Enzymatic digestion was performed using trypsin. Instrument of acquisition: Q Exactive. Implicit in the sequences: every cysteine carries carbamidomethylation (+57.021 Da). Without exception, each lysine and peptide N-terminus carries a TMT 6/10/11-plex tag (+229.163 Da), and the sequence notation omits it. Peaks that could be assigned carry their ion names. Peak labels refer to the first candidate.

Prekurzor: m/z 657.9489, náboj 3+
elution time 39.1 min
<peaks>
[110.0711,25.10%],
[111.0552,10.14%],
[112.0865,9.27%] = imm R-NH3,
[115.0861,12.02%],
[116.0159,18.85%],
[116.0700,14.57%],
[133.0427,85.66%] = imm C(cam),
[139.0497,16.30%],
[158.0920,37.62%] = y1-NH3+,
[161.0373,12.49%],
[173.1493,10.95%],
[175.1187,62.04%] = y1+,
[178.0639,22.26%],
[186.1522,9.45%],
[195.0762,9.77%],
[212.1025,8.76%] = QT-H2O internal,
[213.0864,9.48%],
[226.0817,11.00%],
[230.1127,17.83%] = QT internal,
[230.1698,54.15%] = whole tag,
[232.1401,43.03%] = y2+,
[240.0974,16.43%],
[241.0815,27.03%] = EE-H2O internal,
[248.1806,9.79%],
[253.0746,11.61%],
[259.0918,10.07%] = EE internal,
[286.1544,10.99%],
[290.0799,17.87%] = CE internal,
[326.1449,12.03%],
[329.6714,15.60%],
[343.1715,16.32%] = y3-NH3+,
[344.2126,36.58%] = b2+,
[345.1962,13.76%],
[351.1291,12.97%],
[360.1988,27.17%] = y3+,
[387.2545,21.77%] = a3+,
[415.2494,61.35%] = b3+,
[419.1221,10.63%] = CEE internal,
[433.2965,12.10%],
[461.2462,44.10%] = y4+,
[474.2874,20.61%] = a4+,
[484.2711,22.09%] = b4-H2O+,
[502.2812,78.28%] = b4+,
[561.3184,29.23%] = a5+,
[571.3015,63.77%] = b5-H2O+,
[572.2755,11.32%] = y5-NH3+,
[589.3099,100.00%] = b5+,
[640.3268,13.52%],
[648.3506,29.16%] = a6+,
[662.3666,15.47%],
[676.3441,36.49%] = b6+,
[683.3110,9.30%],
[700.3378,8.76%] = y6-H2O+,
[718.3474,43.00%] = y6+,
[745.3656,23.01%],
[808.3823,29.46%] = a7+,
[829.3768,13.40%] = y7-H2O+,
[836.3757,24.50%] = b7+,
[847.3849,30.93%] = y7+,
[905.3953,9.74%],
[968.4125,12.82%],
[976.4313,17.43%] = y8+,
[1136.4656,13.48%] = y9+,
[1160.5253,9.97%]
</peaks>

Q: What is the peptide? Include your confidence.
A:
1. GGASSSCCEEEQTQGR, probability 0.99

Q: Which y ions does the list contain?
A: y1, y2, y3, y4, y6, y7, y8 and y9.

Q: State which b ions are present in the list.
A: b2, b3, b4, b5, b6 and b7.

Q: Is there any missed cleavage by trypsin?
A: No missed cleavages.